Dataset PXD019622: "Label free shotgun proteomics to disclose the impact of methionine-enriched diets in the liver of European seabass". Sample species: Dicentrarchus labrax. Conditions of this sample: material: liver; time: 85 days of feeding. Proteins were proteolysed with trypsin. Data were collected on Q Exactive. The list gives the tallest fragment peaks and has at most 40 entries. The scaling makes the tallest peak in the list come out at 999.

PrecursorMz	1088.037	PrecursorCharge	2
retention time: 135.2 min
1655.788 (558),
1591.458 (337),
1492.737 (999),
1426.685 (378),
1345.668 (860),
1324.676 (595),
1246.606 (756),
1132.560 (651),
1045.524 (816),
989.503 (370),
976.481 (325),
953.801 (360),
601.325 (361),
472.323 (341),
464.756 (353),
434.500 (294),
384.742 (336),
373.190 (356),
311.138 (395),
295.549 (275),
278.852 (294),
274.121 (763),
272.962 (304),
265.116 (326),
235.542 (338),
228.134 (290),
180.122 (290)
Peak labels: y_4+ at 472.32; y_10+ at 1045.52; y_11+ at 1132.56; y_12+ at 1246.61; y_13+ at 1345.67; y_14+ at 1492.74; y_15+ at 1655.79; b_2+ at 274.12; b_3+ at 373.19; int FY at 311.14
Call: LC(cam)VFYFVNSGSEANDLALR
How sure: 90%
Other candidates: none
Formula: C97H147N25O30S
Calculated mass: 2174.0466 Da
Intensity explained: 53%
Bond coverage: 9 of 18
Taxon: Dicentrarchus labrax
Observed mass: 2174.059 Da
Residues whose order the peaks leave open: L1-C2, G10-D15, L16-R19